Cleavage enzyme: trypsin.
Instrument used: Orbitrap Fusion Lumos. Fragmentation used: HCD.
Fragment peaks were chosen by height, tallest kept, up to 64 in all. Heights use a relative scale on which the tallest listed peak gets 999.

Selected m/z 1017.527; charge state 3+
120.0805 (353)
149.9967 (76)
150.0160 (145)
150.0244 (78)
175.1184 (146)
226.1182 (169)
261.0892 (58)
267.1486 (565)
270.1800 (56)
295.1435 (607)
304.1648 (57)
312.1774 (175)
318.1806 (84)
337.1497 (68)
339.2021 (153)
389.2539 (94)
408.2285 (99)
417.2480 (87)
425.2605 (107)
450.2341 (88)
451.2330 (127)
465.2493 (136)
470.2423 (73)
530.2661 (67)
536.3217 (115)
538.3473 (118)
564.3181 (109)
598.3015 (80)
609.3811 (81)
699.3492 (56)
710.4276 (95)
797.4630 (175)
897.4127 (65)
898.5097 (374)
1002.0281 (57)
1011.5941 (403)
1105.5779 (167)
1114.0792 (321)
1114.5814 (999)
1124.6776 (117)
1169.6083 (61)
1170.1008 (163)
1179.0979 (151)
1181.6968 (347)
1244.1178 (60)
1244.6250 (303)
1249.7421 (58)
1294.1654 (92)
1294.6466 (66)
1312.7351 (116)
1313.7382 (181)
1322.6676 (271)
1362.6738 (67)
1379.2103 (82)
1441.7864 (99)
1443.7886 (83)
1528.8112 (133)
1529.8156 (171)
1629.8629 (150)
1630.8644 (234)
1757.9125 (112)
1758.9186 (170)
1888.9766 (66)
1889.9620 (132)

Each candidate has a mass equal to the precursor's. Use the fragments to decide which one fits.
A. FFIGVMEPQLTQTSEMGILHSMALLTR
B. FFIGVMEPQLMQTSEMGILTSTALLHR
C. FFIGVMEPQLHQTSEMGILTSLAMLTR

B, namely FFIGVMEPQLMQTSEMGILTSTALLHR.

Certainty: near certain, 99%
Fragment assignments:
y1 175.1184
y2 312.1774
y3 425.2605
y4 538.3473
y5 609.3811
y6 710.4276
y7 797.4630
y8 898.5097
y9 1011.5941
y10 1124.6776
y11 1181.6968
y12 1312.7351
y13 1441.7864
y14 1528.8112
y15 1629.8629
y16 1757.9125
y17 1888.9766
y20 2+ 1114.0792
y22 2+ 1244.1178
b2 295.1435
b3 408.2285
b4 465.2493
b5 564.3181
y20-NH3 2+ 1105.5779
y21-H2O 2+ 1169.6083
y21-NH3 2+ 1170.1008
a2 267.1486
a5 536.3217
internal PQ 226.1182
internal ME 261.0892
internal IGV 270.1800
internal FIG 318.1806
internal PQL 339.2021
internal FIGV 417.2480
internal PQLM 470.2423
internal PQLMQ 598.3015
internal PQLMQT 699.3492
immonium F 120.0805
y12 iso1 1313.7382
y14 iso1 1529.8156
y15 iso1 1630.8644
y16 iso1 1758.9186